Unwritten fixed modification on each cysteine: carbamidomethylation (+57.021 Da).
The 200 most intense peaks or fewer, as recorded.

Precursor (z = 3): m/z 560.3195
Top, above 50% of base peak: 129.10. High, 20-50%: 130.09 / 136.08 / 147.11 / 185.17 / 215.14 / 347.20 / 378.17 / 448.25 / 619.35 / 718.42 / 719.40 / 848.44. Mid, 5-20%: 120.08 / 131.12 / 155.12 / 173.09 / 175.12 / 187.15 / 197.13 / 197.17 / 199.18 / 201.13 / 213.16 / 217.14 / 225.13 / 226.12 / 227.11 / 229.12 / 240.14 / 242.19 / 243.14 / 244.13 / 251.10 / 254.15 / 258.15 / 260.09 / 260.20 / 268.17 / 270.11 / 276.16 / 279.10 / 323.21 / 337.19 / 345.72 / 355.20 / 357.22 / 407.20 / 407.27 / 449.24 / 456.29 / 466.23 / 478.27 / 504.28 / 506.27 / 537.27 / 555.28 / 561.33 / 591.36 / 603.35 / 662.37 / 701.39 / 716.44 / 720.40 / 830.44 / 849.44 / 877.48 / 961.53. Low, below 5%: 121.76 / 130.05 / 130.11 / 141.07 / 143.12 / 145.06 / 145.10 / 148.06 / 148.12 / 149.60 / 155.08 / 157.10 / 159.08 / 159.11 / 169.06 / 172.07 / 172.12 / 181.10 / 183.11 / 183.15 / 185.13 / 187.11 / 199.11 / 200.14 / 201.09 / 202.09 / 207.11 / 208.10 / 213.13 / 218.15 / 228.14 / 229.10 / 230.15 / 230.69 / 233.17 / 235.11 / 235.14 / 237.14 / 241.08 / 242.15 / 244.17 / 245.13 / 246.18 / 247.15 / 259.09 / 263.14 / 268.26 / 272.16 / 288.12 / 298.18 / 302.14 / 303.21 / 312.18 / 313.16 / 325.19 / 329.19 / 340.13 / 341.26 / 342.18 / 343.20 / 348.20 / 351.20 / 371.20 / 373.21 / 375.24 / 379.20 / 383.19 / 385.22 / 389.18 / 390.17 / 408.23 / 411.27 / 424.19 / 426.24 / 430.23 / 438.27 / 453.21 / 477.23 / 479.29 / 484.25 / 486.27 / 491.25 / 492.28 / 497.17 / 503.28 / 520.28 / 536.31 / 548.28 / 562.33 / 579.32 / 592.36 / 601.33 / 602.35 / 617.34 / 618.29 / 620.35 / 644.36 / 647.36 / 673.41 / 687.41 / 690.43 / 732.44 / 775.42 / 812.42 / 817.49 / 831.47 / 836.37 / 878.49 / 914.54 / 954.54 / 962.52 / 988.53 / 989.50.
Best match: unknown

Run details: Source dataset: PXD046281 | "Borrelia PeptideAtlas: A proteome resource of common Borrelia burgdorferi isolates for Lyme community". The biological material was derived from Borreliella burgdorferi.